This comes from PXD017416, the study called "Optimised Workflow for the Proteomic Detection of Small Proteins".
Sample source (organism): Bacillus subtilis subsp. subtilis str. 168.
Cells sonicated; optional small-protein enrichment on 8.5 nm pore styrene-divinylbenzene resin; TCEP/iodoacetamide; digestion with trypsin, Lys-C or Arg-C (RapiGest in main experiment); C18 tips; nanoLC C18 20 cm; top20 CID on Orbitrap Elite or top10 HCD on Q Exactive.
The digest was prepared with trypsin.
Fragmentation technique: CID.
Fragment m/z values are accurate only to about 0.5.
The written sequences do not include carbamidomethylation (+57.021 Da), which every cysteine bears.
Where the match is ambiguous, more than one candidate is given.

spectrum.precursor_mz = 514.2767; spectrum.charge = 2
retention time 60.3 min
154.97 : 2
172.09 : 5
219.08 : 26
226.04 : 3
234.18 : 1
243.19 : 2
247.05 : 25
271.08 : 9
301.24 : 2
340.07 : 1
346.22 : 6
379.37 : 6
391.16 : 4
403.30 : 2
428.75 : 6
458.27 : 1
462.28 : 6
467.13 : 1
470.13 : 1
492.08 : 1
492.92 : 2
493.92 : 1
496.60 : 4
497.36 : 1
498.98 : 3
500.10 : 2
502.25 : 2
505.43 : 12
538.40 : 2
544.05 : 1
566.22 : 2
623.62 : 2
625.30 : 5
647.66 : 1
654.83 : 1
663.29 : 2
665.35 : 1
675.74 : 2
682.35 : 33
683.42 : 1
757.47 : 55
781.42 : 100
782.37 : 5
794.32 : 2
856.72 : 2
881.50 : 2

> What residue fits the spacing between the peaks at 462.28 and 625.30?
The match is tyrosine (Y): gap 163.02, residue mass 163.06.

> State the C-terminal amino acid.
Lysine [K].

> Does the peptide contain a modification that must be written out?
No, none.

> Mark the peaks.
[(234.18, "y2 +SK"), (462.28, "y4 +VE"), (625.30, "y5 +Y"), (682.35, "y6 +G"), (781.42, "y7 +V"), (391.16, "y7++"), (247.05, "b2 +FV"), (346.22, "b3 +V"), (566.22, "b5 +GY"), (794.32, "b7 +VE"), (219.08, "a2"), (505.43, "p-H2O++"), (683.42, "y6 isotope"), (782.37, "y7 isotope")]

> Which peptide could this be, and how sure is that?
1. FVVGYVESK (prob. 99%)

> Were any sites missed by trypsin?
Missed cleavages: none.

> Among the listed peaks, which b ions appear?
b2, b3, b5 and b7.

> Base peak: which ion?
m/z 781.42 represents y7, namely the last 7 residues (VGYVESK), charge 1+.

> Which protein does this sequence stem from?
Putative tRNA-binding protein YtpR (ytpR, O34943), residues 96 to 104.